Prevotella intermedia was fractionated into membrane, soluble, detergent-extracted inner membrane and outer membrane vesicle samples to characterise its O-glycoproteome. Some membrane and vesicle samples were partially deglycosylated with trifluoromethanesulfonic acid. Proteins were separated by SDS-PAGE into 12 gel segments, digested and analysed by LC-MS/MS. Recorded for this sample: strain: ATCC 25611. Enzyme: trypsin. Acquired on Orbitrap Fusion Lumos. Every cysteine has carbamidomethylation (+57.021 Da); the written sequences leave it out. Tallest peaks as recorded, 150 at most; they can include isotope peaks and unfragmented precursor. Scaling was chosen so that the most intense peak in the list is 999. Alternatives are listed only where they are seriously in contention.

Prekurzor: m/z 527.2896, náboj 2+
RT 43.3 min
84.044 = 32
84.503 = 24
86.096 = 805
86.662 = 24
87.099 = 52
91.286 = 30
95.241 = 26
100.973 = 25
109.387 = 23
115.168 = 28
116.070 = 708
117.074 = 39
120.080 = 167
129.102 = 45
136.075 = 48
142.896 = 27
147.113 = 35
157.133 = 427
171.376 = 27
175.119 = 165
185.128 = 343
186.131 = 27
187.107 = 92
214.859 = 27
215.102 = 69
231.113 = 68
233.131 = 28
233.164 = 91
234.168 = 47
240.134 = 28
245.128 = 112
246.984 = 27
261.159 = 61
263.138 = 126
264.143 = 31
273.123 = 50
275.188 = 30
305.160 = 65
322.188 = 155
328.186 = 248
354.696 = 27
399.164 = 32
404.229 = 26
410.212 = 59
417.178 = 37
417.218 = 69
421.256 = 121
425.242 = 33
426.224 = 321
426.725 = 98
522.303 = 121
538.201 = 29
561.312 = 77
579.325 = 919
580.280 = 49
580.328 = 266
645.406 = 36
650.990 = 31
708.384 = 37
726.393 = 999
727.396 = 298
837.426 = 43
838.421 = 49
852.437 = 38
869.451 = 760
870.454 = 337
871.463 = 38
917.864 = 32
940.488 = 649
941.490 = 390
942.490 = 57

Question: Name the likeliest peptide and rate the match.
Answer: IAE[Methyl]FGTVFR
Est. probability: 90%
Competing matches: -

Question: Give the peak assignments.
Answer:
- y(6), 726.393
- y(5), 579.325
- imm L/I, 86.096
- y(7), 869.451
- y(8), 940.488
- a(2), 157.133
- y(8) M+1, 941.490
- b(2), 185.128
- y(7) M+1, 870.454
- y(7)-H2O 2+, 426.224
- y(6) M+1, 727.396
- y(5) M+1, 580.328
- b(3), 328.186
- imm F, 120.080
- y(1), 175.119
- y(2), 322.188
- y(3), 421.256
- y(4), 522.303
- y(7)-H2O 2+ M+1, 426.725
- internal AE[Methyl]-CO, 187.107
- y(5)-H2O, 561.312
- internal AE[Methyl], 215.102
- y(2)-NH3, 305.160
- y(8) M+2, 942.490
- imm L/I M+1, 87.099
- y(7) M+2, 871.463
- y(6)-H2O, 708.384
- b(2) M+1, 186.131
- y(6)-H2O 2+, 354.696
- y(3)-NH3, 404.229